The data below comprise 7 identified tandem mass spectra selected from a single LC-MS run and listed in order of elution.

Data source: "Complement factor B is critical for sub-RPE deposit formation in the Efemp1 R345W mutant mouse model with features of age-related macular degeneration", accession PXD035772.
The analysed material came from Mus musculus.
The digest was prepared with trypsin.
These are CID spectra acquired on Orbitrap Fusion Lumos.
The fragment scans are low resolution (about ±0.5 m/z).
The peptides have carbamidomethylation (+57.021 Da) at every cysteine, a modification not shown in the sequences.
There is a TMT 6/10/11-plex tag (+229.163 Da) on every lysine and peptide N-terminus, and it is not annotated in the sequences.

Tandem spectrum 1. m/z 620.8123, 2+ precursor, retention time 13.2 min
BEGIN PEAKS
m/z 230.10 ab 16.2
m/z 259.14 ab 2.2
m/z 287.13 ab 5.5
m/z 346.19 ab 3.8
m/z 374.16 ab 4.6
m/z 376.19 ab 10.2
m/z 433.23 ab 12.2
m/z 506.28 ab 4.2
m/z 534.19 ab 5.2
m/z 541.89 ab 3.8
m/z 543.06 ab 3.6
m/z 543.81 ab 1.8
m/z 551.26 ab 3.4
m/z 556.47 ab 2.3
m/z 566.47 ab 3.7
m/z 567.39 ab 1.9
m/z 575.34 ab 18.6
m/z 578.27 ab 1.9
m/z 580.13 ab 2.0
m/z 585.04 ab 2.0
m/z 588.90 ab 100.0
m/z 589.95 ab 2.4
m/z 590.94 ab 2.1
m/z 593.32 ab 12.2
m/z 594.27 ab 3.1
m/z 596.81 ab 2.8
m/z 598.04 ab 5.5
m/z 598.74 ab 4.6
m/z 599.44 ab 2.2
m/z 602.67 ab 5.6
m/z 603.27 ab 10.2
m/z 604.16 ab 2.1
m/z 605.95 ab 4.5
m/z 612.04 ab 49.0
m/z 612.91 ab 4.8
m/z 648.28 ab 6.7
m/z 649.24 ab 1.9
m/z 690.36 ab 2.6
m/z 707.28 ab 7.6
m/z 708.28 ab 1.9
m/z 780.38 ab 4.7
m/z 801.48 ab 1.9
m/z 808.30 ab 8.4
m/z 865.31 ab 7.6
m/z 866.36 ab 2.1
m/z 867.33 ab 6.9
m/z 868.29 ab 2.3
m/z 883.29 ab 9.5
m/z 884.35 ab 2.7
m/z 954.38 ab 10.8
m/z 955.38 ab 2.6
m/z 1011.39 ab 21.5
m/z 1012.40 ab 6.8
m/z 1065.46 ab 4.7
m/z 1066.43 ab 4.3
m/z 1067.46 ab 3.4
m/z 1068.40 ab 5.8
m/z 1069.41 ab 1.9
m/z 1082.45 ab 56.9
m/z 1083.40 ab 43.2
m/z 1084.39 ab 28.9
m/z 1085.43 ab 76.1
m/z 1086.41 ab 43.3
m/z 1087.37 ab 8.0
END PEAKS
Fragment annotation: {"a1": 259.14, "b1": 287.13, "a2": 346.19, "b2": 374.16, "y1": 376.19, "y2": 433.23, "a3": 506.28, "b3": 534.19, "y3-H2O": 575.34, "y3": 593.32, "y3 13C": 594.27, "p-H2O(2+)": 612.04, "b4": 648.28, "b4 13C": 649.24, "y4-NH3": 690.36, "y4": 707.28, "y4 13C": 708.28, "b5": 808.30, "b6": 865.31, "b6 13C": 866.36, "y5": 867.33, "y5 13C": 868.29, "y6": 954.38, "y6 13C": 955.38}
Best candidate: GSCNCGK (0.99)

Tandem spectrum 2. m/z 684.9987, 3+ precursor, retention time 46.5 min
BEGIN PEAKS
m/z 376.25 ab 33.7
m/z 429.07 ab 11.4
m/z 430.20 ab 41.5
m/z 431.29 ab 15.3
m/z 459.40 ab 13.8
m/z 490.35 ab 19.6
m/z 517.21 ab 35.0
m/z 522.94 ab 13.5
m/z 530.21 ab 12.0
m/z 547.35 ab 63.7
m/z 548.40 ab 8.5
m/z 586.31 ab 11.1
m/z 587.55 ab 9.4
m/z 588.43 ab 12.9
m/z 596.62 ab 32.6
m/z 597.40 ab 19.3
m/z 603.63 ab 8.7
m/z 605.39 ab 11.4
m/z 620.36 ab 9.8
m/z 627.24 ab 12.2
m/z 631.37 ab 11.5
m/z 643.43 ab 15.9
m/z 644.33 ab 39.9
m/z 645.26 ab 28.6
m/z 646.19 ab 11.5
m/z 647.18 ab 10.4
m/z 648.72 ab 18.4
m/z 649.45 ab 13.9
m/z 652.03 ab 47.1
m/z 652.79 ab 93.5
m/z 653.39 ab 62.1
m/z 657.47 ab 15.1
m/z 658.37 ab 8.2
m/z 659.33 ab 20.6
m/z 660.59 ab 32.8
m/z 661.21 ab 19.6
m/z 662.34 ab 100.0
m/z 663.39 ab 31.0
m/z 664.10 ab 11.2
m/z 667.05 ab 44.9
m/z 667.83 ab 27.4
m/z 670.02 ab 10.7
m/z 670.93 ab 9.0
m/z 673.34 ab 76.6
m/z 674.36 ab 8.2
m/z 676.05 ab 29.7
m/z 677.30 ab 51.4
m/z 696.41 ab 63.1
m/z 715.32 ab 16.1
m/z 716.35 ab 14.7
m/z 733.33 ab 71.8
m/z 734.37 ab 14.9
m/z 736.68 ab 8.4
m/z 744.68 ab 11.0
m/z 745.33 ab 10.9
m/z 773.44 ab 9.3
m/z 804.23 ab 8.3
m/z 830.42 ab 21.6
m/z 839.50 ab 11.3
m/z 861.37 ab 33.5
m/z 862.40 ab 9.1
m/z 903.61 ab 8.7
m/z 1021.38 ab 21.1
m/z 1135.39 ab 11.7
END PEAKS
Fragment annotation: {"y1": 376.25, "b2": 430.20, "b2 13C": 431.29, "y2": 490.35, "b3": 517.21, "y3-NH3": 530.21, "y3": 547.35, "y3 13C": 548.40, "b9(2+) or y9(2+)": 596.62, "b4-H2O": 659.33, "b10(2+)": 660.59, "y4": 662.34, "y4 13C": 663.39, "b4": 677.30, "b11(2+)": 696.41, "y5-H2O": 715.32, "y5": 733.33, "y5 13C": 734.37, "b13-H2O(2+)": 773.44, "b14-H2O(2+)": 830.42, "b14(2+)": 839.50, "y6 or b6": 861.37, "b7": 1021.38, "b8": 1135.39}
Best candidate: SISCPSCNGQADGNK (0.99)

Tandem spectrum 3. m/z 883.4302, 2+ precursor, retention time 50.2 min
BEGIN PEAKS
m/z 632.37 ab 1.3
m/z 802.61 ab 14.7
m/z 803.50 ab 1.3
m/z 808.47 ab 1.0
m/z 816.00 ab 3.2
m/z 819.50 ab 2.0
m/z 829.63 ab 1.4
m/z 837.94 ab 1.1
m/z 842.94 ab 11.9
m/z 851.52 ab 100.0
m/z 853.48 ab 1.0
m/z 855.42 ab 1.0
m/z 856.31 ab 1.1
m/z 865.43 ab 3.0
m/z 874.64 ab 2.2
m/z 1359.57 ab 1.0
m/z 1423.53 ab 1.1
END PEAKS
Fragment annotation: {"p-H2O(2+)": 874.64}
Best candidate: LCENGNM[+15.9949]NNVVTR (0.90)

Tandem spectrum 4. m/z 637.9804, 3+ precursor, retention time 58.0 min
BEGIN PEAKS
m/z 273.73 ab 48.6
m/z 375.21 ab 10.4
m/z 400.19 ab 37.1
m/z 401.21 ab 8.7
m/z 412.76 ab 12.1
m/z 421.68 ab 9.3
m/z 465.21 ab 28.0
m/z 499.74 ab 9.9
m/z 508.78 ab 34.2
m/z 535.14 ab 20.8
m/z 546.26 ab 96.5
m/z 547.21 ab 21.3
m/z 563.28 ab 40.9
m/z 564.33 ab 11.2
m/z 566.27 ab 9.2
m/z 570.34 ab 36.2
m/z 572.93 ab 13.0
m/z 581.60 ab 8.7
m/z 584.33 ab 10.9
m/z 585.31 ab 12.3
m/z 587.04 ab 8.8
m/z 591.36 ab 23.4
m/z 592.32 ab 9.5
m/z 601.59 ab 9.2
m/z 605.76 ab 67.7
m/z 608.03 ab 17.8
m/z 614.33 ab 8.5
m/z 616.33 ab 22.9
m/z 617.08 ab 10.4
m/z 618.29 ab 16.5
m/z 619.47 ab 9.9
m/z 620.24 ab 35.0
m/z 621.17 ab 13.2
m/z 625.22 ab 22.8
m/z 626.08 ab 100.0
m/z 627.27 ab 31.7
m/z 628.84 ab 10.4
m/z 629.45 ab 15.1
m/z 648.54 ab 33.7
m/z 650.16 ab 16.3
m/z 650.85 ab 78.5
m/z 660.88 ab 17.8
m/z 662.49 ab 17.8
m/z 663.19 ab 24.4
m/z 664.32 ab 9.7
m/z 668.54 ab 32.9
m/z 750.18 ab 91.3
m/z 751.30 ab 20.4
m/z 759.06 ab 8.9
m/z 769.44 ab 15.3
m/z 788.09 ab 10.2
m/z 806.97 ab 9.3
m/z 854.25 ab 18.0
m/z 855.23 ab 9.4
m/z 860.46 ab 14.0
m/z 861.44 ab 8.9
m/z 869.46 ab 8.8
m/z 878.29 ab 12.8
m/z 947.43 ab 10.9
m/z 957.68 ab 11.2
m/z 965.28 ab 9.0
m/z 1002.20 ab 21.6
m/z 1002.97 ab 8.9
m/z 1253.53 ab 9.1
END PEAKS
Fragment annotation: {"y3": 375.21, "b7-H2O(2+)": 465.21, "b8-H2O(2+)": 508.78, "y4": 535.14, "y10(2+)": 570.34, "b9-H2O(2+)": 572.93, "b9(2+)": 581.60, "b3": 585.31, "b10-H2O(2+)": 616.33, "b10(2+)": 625.22, "y5": 663.19, "y6": 750.18, "y6 13C": 751.30, "b12(2+)": 769.44, "b6": 860.46, "b6 13C": 861.44, "b14(2+)": 869.46, "y7": 878.29, "b7": 947.43, "y8": 965.28}
Best candidate: ELLSTSSSQSQCAER (0.90)

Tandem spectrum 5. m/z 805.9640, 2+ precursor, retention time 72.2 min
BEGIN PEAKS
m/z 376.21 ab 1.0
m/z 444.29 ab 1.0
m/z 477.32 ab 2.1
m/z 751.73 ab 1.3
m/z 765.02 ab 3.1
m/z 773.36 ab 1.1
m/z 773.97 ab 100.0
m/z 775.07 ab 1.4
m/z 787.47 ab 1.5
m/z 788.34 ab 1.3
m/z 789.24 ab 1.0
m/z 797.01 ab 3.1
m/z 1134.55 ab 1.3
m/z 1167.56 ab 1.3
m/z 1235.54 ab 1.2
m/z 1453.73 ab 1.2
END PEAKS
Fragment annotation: {"y1": 376.21, "b2": 444.29, "y2": 477.32, "p-H2O(2+)": 797.01, "b8": 1134.55, "b9": 1235.54}
Best candidate: TLSTQM[+15.9949]NITK (0.90)

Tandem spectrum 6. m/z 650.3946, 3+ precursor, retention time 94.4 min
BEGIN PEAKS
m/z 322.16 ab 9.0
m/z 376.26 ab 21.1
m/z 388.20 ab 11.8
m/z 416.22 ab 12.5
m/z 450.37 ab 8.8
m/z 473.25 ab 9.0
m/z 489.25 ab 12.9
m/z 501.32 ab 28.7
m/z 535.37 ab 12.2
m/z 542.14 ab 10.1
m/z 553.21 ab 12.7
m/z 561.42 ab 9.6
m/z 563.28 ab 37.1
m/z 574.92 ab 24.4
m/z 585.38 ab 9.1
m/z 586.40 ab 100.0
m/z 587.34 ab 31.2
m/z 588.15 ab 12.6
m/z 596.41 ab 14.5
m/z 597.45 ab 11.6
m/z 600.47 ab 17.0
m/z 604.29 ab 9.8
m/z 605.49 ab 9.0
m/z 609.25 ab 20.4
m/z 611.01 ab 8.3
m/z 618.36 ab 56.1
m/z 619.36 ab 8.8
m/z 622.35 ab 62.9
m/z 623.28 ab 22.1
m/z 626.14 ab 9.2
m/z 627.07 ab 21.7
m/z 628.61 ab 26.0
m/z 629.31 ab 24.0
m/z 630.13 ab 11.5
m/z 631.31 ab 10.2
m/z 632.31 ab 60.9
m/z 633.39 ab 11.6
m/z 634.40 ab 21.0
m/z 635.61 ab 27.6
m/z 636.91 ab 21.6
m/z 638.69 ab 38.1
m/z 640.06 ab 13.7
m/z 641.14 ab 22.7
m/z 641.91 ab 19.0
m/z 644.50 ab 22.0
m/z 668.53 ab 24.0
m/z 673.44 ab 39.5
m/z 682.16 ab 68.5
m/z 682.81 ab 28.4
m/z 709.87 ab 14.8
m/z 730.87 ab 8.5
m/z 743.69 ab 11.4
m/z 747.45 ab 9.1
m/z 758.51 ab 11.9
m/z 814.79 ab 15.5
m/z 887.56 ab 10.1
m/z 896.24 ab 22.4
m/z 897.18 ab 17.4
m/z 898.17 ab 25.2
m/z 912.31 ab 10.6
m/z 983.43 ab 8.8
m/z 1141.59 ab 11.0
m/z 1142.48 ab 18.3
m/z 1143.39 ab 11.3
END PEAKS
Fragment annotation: {"y1": 376.26, "b3(2+)": 388.20, "y2": 489.25, "b5(2+)": 501.32, "b6(2+)": 574.92, "y3": 586.40, "b7(2+)": 618.36, "y9-H2O(2+)": 622.35, "p-H2O(3+)": 644.50, "y10(2+)": 682.16, "b9(2+)": 730.87, "a3": 747.45, "b3-NH3": 758.51}
Best candidate: KTSPEFSQPLK (0.99)

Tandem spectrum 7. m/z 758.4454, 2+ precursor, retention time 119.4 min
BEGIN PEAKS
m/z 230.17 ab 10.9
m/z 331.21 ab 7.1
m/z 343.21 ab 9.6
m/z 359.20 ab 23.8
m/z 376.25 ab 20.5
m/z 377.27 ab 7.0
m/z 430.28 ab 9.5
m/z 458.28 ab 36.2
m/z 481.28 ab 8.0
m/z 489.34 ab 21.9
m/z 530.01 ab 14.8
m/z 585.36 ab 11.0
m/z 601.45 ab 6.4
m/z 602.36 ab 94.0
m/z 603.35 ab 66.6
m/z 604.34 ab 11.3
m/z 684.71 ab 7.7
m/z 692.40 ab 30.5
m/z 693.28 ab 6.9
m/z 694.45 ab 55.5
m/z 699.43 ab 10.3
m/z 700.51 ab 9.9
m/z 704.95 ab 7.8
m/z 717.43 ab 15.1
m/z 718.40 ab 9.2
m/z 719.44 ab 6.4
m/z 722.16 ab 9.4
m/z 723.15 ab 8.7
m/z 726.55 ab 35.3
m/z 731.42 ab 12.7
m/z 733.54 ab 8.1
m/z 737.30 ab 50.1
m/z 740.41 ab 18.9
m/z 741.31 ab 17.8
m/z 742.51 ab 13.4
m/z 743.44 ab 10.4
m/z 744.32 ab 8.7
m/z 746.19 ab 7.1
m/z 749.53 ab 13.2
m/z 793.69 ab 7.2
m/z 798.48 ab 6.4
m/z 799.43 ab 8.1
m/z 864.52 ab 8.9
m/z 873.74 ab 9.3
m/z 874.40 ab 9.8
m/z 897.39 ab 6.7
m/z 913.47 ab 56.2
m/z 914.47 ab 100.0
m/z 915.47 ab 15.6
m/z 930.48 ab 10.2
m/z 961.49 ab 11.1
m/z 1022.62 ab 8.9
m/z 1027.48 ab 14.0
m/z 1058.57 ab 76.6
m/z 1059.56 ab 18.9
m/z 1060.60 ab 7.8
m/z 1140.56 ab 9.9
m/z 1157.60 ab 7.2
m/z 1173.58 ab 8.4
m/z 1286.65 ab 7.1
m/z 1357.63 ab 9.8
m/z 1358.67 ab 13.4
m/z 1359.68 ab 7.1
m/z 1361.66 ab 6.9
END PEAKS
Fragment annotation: {"a1": 331.21, "b1": 359.20, "y1": 376.25, "y1 13C": 377.27, "a2": 430.28, "b2": 458.28, "y6(2+)": 481.28, "y2": 489.34, "y7(2+)": 530.01, "y3": 604.34, "b5-H2O": 731.42, "y5": 864.52, "y6": 961.49, "b7": 1027.48, "y7": 1058.57, "y7 13C": 1059.56, "b8": 1140.56, "y8": 1157.60}
Best candidate: EVPPPYDIK (0.99)